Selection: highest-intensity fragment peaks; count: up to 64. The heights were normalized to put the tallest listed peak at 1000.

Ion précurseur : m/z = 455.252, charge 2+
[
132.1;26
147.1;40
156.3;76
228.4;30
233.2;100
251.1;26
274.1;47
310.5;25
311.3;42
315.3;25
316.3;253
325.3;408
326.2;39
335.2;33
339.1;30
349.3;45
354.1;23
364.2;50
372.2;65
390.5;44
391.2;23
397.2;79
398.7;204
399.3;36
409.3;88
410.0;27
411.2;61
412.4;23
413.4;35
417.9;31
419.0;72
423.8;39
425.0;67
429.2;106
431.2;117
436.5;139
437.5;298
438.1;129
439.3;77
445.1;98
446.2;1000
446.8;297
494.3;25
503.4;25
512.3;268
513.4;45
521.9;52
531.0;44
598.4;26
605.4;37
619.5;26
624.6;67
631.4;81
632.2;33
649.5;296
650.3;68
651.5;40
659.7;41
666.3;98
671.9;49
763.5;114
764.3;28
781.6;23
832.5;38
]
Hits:
* FLHDHIK | firm
Modified residues: none | Calculated mass: 908.4868 Da | Intensity explained: 45% | Bonds covered: 4 of 6 | Protein match: Ribosomal protein L22e (M408DRAFT_330294, A0A0C3B3Z6) | Residues the ladder does not order: F1-L2, H5-I6
Labelled peaks: 147.1 y1, 397.2 y3, 512.3 y4, 649.5 y5, 325.3 y5++, 763.5 b6, 494.3 y4-H2O, 631.4 y5-H2O, 316.3 y5-H2O++, 233.2 a2, 446.2 precursor-H2O++, 764.3 b6 isotope

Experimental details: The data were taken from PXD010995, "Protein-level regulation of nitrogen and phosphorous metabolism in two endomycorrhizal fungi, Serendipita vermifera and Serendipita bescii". The material is from Serendipita vermifera MAFF 305830. The sample: method: 2D LC-MS/MS, LTQ Orbitrap. Proteins were subjected to digestion with trypsin. Expect fragment mass errors of up to 0.5 m/z.